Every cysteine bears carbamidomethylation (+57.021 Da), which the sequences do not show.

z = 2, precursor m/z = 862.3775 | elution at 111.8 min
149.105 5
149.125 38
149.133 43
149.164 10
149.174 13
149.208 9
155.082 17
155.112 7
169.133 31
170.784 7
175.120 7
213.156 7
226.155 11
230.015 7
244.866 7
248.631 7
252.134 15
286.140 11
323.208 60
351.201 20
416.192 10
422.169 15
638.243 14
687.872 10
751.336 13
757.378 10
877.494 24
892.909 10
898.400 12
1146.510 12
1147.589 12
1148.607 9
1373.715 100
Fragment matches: 422.169: y3 +CKD, 638.243: y5 +TD, 751.336: y6 +I, 898.400: y7 +F, 1146.510: y9 +FT, 286.140: b3 +IGD
Assignment: IGDEYFTFITDCKD (highly likely)
Chemical formula: C77H110N16O27S
Calculated monoisotopic mass: 1722.7447 Da
Matched intensity: 13%
Cleavages seen: 6 of 13
Neutral mass: 1722.740 Da
Peptide ends: one end was not made by the enzyme
Stretches of unproven order: I1-D3, E4-Y5, F6-T7, T10-D11, C12-D14

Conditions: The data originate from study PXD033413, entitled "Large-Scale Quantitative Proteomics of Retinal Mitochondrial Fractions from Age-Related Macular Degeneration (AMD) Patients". Sample from Homo sapiens. The sample: material: retinal pigment epithelium, organelle-enriched fraction; clinical group: no AMD (Minnesota Grading System stage 1). Protein cleavage by trypsin. The instrument in this experiment was Orbitrap Fusion Lumos.